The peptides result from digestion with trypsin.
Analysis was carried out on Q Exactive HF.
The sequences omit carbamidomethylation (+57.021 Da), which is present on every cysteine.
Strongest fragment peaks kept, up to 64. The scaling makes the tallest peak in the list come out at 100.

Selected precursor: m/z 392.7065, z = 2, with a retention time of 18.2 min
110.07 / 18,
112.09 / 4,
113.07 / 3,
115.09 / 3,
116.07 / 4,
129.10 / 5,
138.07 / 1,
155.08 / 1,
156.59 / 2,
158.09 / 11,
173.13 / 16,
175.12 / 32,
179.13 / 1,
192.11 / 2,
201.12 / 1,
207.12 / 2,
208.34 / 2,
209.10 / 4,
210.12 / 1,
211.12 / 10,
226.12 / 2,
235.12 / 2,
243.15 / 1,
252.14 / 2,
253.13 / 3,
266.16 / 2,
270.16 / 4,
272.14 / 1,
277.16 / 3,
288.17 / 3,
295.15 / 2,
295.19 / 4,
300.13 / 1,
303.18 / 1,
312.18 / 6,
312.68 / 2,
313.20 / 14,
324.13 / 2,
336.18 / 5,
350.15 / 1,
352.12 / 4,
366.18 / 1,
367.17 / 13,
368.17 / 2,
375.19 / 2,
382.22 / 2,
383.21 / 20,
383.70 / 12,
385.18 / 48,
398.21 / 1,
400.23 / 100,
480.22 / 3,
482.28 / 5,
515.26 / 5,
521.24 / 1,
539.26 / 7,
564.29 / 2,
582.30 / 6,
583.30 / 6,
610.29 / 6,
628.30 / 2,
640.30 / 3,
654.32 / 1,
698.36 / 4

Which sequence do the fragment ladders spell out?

Since the precursor at m/z 392.7065 has charge 2+, its neutral mass is 783.398 Da.

y series, read from the C-terminus, starting from water plus a proton (19.018):
y1 175.12: +156.10 = R
y ion 303.18: +128.06 = possibly Q, or A + G (order not shown)
y ion 400.23: +97.05 = P
y ion 515.26: +115.03 = D
What remains between the final y ion and the whole peptide (MH+)? 269.15 = a gap of unknown composition

Starting from a proton (1.007), the b series reads from the N-terminus:
b ion 270.16: +269.15 = a gap of unknown composition
b ion 385.18: +115.02 = D
b ion 539.26: +154.08 = possibly G + P (order not shown)
b ion 610.29: +71.03 = A
From the final b ion to the full peptide (MH+, water subtracted): 156.11 = R

Across the two ladders, b 539.26 to the complement of y 303.18: 57.03 = G

Combined: {269.15}DPGAR. These steps give only the mass of each gap.

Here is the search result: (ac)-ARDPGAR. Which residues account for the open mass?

269.15 Da is (ac)-AR, whose residues add up to 269.149.
The peptide's calculated mass is 783.399 Da.

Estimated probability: 0.90
Assignments: R-NH3 immonium at 112.09 | internal-PG at 155.08 | y1-NH3 at 158.09 | y1 at 175.12 | internal-PGA at 226.12 | b2-H2O at 252.14 | b2-NH3 at 253.13 | b2 at 270.16 | internal-RD at 272.14 | y3 at 303.18 | y6(2+) at 336.18 | b3-H2O at 367.17 | y4-H2O at 382.22 | precursor-H2O(2+) at 383.70 | b3 at 385.18 | y4 at 400.23 | y5 at 515.26 | b5-H2O at 521.24 | b5 at 539.26 | a6 at 582.30 | b6 at 610.29